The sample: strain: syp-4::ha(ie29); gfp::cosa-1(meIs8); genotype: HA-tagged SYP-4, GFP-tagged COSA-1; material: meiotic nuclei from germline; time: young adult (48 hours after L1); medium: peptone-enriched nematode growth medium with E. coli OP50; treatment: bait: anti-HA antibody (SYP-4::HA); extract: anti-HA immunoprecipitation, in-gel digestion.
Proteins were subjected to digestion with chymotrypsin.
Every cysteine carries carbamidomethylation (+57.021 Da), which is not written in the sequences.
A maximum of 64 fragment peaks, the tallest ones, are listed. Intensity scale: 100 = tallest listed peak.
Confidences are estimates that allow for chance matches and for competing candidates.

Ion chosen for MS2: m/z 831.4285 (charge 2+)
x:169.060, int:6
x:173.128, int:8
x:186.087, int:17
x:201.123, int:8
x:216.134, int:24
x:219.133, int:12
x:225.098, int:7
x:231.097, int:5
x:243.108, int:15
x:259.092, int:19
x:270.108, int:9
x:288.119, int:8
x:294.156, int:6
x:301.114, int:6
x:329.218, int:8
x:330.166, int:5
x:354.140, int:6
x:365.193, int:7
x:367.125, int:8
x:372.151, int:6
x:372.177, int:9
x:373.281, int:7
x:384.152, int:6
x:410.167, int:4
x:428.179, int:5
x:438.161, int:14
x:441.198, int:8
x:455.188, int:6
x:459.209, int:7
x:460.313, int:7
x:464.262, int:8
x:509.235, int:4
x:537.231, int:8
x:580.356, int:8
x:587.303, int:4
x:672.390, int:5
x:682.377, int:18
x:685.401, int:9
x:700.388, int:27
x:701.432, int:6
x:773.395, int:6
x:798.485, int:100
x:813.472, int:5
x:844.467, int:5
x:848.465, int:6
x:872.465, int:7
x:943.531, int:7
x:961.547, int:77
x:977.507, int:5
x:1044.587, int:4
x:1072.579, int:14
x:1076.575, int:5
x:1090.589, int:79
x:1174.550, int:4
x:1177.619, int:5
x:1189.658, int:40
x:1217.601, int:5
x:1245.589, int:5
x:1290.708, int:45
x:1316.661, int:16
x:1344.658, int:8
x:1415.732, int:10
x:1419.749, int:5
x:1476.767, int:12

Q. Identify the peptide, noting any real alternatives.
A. ANGETVEYPGRAVVSL
Estimated probability: 99%

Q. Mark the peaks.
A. 169.060 is b2-NH3; 186.087 is b2; 201.123 is y2-H2O; 219.133 is y2; 225.098 is b3-H2O; 231.097 is internal ET; 243.108 is b3; 270.108 is internal GET-H2O; 288.119 is internal GET; 301.114 is internal NGE; 330.166 is internal ETV; 354.140 is b4-H2O; 372.151 is b4; 455.188 is b5-H2O; 459.209 is internal ETVE; 580.356 is internal PGRAVV; 701.432 is y7; 798.485 is y8; 943.531 is y9-H2O; 961.547 is y9; 1072.579 is y10-H2O; 1090.589 is y10; 1174.550 is b11; 1189.658 is y11; 1245.589 is b12; 1290.708 is y12; 1316.661 is a13; 1344.658 is b13; 1419.749 is y13; 1476.767 is y14

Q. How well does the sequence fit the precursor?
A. Compared with the calculated m/z (831.4283), the error amounts to +0.2 ppm.

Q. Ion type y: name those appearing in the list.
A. y2, y7, y8, y9, y10, y11, y12, y13 and y14.

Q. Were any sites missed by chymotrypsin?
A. None were missed.

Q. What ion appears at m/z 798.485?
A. m/z 798.485 represents y8, namely the last 8 residues (PGRAVVSL), charge 1+.